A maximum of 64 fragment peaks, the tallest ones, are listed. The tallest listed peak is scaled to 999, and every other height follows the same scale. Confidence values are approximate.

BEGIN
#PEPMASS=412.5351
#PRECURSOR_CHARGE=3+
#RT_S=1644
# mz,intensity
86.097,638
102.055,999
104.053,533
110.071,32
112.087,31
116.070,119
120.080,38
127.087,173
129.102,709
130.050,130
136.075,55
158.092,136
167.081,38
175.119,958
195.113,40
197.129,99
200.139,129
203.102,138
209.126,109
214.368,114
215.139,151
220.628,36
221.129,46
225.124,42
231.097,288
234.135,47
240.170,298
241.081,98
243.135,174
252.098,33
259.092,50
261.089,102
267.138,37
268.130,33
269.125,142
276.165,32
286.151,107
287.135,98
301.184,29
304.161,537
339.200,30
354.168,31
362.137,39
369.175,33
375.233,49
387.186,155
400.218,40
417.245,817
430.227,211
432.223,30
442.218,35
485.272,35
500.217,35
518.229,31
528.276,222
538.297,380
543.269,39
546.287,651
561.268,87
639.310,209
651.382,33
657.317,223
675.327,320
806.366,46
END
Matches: {"AKTEMEELER": 0.99}
PTMs: none | Chemical formula: C50H86N14O20S | Monoisotopic mass: 1234.5864 Da | Precursor error: -2.3 ppm | Intensity explained: 70% | Bond coverage: 8 of 9 | Protein match: Myosin motor domain-containing protein (DPMN_026642, A0A9D4RDQ0) | Taxon: Dreissena polymorpha | Neutral mass: 1234.583 Da | Order not shown by the fragments: A1-K2
Fragment ions: imm. E (102.06), y1 (175.12), y3 (417.25), y4 (546.29), imm. L/I (86.10), y2 (304.16), imm. M (104.05), y5 (675.33), internal TE (231.10), y5-H2O (657.32), y4-H2O (528.28), b4 (430.23), internal EL (243.14), internal EL-CO (215.14), internal TE-CO (203.10), y1-NH3 (158.09), b2 (200.14), y3++ (209.13), y2-H2O (286.15), internal EM (261.09), internal EE-H2O (241.08), y2-NH3 (287.14), b5 (561.27), internal EE (259.09), y6 (806.37), internal EL-H2O (225.12), y3-NH3 (400.22), internal TEM (362.14), imm. R-NH3 (112.09), b3 (301.18)

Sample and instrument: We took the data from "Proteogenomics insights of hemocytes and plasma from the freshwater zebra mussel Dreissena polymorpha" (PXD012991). This one is from Dreissena polymorpha. For digestion, trypsin was used. The data come from Q Exactive.